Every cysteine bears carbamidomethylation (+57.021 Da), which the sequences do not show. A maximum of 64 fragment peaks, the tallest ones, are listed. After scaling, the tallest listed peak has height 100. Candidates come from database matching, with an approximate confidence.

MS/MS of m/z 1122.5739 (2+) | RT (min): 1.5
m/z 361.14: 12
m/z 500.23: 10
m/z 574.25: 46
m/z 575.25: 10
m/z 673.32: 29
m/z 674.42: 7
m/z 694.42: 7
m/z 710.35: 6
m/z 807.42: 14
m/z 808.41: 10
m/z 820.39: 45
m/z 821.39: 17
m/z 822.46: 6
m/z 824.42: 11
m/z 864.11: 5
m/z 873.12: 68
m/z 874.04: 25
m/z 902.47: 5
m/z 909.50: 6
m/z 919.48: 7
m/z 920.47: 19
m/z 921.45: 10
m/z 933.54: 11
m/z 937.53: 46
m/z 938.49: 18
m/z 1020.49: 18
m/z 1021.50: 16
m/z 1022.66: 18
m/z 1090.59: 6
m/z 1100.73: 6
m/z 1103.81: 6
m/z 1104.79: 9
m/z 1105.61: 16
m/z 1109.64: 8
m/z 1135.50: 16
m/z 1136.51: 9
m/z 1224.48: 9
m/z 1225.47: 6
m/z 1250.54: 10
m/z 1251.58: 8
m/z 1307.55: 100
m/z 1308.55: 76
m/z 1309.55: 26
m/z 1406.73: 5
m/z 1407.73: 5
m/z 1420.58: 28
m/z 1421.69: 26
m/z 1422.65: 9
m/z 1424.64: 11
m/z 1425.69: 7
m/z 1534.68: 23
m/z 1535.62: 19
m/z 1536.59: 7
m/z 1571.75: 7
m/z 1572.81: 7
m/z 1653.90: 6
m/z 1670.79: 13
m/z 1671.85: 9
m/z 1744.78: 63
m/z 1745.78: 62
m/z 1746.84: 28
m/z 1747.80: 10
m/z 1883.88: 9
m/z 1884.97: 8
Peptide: LSGLEPLNIGDDSLFVNVGER
Posterior probability: 0.99
Modifications: none; Theoretical neutral mass: 2243.1434 Da; Error: -4.5 ppm; Bonds covered: 13 of 20; Observed mass: 2243.133 Da
Fragment ions: 361.14 is y3+, 500.23 is b5+, 574.25 is y5+, 575.25 is y5+ isotope, 673.32 is y6+, 674.42 is y6+ isotope, 710.35 is b7+, 807.42 is b8-NH3+, 820.39 is y7+, 821.39 is y7+ isotope, 824.42 is b8+, 864.11 is y16-H2O++, 873.12 is y16++, 909.50 is a9+, 919.48 is b9-H2O+, 920.47 is b9-NH3+, 921.45 is b9-NH3+ isotope, 933.54 is y8+, 937.53 is b9+, 938.49 is b9+ isotope, 1020.49 is y9+, 1022.66 is y19++, 1109.64 is b11+, 1135.50 is y10+, 1136.51 is y10+ isotope, 1224.48 is b12+, 1225.47 is b12+ isotope, 1250.54 is y11+, 1251.58 is y11+ isotope, 1307.55 is y12+, 1308.55 is y12+ isotope, 1406.73 is b14-H2O+, 1420.58 is y13+, 1421.69 is y13+ isotope, 1424.64 is b14+, 1425.69 is b14+ isotope, 1534.68 is y14+, 1535.62 is y14+ isotope, 1571.75 is b15+, 1572.81 is b15+ isotope, 1653.90 is b16-NH3+, 1670.79 is b16+, 1671.85 is b16+ isotope, 1744.78 is y16+, 1745.78 is y16+ isotope, 1883.88 is b18+, 1884.97 is b18+ isotope

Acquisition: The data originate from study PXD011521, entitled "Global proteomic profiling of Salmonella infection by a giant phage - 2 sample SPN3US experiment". The study profiles the proteome of Salmonella enterica serovar Typhimurium cells infected with the giant phage SPN3US. It compares them with an uninfected culture at 20 minutes post infection. Each sample's gel lane was cut into six slices that were analysed separately. Digestion was done with trypsin. Data acquired on LTQ Orbitrap Velos. The fragment scans are low resolution (about ±0.5 m/z).